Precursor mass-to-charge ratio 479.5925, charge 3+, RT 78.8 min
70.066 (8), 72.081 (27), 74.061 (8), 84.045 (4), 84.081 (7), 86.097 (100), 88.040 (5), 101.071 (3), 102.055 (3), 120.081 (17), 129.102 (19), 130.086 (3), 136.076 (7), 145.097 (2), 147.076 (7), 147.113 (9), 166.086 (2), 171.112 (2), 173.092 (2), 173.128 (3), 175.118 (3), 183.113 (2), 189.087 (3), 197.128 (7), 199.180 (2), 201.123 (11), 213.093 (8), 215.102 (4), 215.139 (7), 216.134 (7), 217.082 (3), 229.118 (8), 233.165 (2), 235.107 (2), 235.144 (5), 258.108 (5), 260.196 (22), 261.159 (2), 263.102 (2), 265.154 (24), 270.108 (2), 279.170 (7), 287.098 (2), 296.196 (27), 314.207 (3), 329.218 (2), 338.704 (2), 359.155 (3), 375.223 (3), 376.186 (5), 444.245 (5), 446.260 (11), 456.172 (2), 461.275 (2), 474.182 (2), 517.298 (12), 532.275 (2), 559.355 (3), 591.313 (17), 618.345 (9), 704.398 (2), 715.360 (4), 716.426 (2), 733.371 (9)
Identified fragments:
74.061: y1^2
84.081: Imm-K-NH3
86.097: Imm-L/I
88.040: Imm-D
120.081: Imm-F
129.102: y1-H2O
130.086: y1-NH3
145.097: int. TA-CO
147.113: y1
173.092: int. TA
189.087: int. DT-CO
201.123: int. ID-CO
216.134: b2
217.082: int. DT
229.118: int. ID
233.165: int. FL-CO
235.107: int. DF-CO
258.108: int. AAD
260.196: y2
261.159: int. FL
263.102: int. DF
329.218: b3
359.155: int. DTAA
375.223: y3
376.186: int. IDF
444.245: b4
446.260: y4
517.298: y5
591.313: b5
618.345: y6
704.398: b6
715.360: y7-H2O
733.371: y7
First choice: SKIDFLDTAADIK (0.99)
Mods: none
Calculated mass: 1435.7559 Da
Mass error: -0.1 ppm
Share of listed intensity explained: 63%
Backbone bonds with an ion: 11 of 12
Species: Cryptococcus neoformans
Neutral mass: 1435.756 Da
Stretches of unproven order: S1-K2

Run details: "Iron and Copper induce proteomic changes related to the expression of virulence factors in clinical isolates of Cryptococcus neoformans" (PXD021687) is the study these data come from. Source organism: Cryptococcus neoformans VNI. The study asks how combined iron and copper exposure changes the cytoplasmic proteome of two clinical isolates of Cryptococcus neoformans var. grubii VNI with high and low pathogenicity. Each isolate was grown in minimal medium with or without 50 µM iron plus 500 µM copper, in four biological replicates, and the conditions were compared by label-free quantitative proteomics. The protease here was trypsin. Measured on Q Exactive HF.